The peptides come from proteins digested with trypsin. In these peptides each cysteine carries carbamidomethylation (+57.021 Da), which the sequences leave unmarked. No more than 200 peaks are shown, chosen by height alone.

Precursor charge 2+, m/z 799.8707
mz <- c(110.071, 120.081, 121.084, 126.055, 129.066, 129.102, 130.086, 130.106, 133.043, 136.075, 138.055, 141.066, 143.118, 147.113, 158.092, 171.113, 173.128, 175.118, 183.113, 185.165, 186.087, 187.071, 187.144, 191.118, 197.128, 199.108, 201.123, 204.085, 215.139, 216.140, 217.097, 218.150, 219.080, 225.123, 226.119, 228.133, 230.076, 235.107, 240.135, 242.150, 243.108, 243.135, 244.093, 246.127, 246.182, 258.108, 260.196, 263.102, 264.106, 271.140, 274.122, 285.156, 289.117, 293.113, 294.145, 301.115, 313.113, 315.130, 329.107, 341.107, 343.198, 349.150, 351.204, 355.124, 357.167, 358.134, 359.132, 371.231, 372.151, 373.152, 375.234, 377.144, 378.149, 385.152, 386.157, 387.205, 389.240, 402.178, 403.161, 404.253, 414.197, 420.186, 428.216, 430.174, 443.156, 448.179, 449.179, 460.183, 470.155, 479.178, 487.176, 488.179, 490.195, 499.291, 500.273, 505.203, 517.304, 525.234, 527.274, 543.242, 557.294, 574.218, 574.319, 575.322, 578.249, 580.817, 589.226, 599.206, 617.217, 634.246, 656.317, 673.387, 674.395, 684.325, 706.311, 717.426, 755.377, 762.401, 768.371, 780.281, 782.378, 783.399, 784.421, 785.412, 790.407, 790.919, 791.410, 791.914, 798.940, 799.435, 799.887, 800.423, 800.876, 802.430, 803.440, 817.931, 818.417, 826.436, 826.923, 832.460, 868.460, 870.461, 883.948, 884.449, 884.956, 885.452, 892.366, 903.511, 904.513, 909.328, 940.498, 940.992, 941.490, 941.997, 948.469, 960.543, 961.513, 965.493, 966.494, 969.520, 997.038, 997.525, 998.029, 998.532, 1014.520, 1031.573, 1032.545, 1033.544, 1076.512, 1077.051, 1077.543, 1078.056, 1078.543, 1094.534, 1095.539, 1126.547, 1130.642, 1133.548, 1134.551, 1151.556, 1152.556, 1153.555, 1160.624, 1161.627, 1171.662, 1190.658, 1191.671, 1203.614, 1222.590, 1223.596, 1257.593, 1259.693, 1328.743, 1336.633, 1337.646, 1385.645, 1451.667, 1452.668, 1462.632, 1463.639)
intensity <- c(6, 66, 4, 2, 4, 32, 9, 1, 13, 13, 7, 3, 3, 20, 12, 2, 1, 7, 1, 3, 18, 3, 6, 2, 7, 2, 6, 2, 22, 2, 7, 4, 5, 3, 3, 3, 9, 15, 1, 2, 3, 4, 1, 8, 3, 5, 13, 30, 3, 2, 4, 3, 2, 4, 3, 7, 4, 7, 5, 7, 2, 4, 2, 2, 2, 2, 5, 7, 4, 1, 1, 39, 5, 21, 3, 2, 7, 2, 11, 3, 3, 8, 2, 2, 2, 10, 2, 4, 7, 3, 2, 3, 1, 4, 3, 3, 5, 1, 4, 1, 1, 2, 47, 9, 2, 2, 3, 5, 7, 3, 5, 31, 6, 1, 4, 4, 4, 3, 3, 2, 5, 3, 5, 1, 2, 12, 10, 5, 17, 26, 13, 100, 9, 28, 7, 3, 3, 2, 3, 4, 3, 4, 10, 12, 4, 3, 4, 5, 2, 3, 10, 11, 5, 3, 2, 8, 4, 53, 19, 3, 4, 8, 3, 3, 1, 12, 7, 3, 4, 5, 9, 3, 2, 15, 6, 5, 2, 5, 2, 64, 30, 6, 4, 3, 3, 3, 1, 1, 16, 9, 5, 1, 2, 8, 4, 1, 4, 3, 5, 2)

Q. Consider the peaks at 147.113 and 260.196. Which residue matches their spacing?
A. Gap 113.083: leucine or isoleucine (L/I), residue mass 113.084.

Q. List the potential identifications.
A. FDNAGEYEVGQEIK
Reliability: 0.99

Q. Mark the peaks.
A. 147.113 = y1 | 260.196 = y2 | 389.240 = y3 | 574.319 = y5 | 673.387 = y6 | 802.430 = y7 | 965.493 = y8 | 1094.534 = y9 | 1151.556 = y10 | 1222.590 = y11 | 1336.633 = y12 | 1451.667 = y13 | 263.102 = b2 | 377.144 = b3 | 448.179 = b4 | 505.203 = b5 | 634.246 = b6 | 129.102 = y1-H2O | 130.086 = y1-NH3 | 371.231 = y3-H2O | 499.291 = y4-H2O | 500.273 = y4-NH3 | 557.294 = y5-NH3 | 784.421 = y7-H2O | 948.469 = y8-NH3 | 1133.548 = y10-H2O | 359.132 = b3-H2O | 430.174 = b4-H2O | 488.179 = b5-NH3 | 617.217 = b6-NH3 | 780.281 = b7-NH3 | 909.328 = b8-NH3 | 235.107 = a2 | 349.150 = a3 | 420.186 = a4 | 129.066 = internal AG | 158.092 = internal NA-CO | 186.087 = internal NA | 187.071 = internal GE | 215.139 = internal EI-CO | 225.123 = internal EI-H2O | 230.076 = internal DN | 243.108 = internal NAG | 243.135 = internal EI | 258.108 = internal QE | 285.156 = internal VGQ | 293.113 = internal EY | 301.115 = internal DNA | 315.130 = internal GQE | 358.134 = internal DNAG | 372.151 = internal NAGE | 414.197 = internal EVGQ | 428.216 = internal GQEI | 479.178 = internal GEYE | 120.081 = imm. F | 136.075 = imm. Y | 121.084 = imm. F iso1 | 130.106 = y1-H2O iso1 | 216.140 = internal EI-CO iso1 | 264.106 = b2 iso1 | 373.152 = internal NAGE iso1 | 378.149 = b3 iso1 | 449.179 = b4 iso1 | 575.322 = y5 iso1 | 674.395 = y6 iso1 | 803.440 = y7 iso1 | 966.494 = y8 iso1 | 1095.539 = y9 iso1 | 1134.551 = y10-H2O iso1 | 1152.556 = y10 iso1 | 1153.555 = y10 iso2 | 1223.596 = y11 iso1 | 1337.646 = y12 iso1 | 1452.668 = y13 iso1